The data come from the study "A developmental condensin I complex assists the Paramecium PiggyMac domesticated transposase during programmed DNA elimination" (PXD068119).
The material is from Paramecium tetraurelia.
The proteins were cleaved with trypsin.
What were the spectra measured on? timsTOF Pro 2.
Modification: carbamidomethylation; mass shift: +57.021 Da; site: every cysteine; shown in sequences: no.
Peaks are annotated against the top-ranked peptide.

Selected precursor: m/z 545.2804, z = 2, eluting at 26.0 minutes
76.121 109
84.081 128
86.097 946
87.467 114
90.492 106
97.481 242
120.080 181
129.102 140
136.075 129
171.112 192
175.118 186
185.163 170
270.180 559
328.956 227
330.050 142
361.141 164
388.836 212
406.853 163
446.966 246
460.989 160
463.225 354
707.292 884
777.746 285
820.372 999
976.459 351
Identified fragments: 175.12 is y1 +R; 463.23 is y4 +SSN; 707.29 is y6 +ED; 820.37 is y7 +I; 976.46 is y9 +GV; 171.11 is b2 +LG; 270.18 is b3 +V; 86.10 is immonium L/I
Likeliest peptide: LGVIEDSSNR
Confidence in the match: high, 99%
Close rivals: n/a
Modifications: none
Share of listed intensity explained: 61%
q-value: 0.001
Precursor neutral mass: 1088.546 Da